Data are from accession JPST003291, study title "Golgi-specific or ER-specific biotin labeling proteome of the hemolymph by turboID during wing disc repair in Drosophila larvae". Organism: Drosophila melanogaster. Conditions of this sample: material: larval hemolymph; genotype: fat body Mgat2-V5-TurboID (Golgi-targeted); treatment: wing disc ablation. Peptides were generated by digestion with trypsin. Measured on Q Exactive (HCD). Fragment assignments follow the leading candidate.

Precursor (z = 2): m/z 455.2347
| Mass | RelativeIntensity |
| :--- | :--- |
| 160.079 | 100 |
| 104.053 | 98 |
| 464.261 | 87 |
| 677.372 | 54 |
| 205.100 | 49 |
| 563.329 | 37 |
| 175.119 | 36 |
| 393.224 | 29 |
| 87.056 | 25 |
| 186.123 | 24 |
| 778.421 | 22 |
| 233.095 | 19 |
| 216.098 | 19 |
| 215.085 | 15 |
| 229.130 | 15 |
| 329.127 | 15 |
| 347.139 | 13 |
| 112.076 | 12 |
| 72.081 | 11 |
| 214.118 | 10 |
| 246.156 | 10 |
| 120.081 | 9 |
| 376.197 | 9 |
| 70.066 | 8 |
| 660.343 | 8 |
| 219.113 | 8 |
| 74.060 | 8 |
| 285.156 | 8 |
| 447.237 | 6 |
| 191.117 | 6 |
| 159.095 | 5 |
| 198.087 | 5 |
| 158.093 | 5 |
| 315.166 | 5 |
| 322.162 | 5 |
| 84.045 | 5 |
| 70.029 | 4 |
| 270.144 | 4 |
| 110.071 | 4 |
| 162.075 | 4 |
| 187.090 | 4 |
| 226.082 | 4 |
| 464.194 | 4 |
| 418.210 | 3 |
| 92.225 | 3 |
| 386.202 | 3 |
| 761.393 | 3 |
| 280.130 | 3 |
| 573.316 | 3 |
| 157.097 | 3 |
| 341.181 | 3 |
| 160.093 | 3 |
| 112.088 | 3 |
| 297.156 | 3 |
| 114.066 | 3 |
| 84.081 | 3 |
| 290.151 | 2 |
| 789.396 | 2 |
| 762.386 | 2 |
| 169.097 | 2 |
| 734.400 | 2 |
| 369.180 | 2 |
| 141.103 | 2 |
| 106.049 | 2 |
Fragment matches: 175.119 is y(1) +R, 246.156 is y(2) +A, 393.224 is y(3) +F, 464.261 is y(4) +A, 563.329 is y(5) +V, 677.372 is y(6) +N, 778.421 is y(7) +T, 233.095 is b(2) +MT, 347.139 is b(3) +N, 158.093 is y(1)-NH3, 229.130 is y(2)-NH3, 376.197 is y(3)-NH3, 447.237 is y(4)-NH3, 660.343 is y(6)-NH3, 761.393 is y(7)-NH3, 215.085 is b(2)-H2O, 329.127 is b(3)-H2O, 205.100 is a(2), 186.123 is int. NV-CO, 191.117 is int. AF-CO, 198.087 is int. TN-H2O, 214.118 is int. NV, 216.098 is int. TN, 219.113 is int. AF, 285.156 is int. NVA, 290.151 is int. AFA, 297.156 is int. TNV-H2O, 315.166 is int. TNV, 386.202 is int. TNVA, 72.081 is immonium V, 74.060 is immonium T, 87.056 is immonium N, 104.053 is immonium M, 112.088 is immonium R-NH3, 120.081 is immonium F
Best match: MTNVAFAR 99%
Calculated mass: 908.4538 Da
Share of listed intensity explained: 77%
Bonds covered: 7 of 7
Termini: one end was not made by the enzyme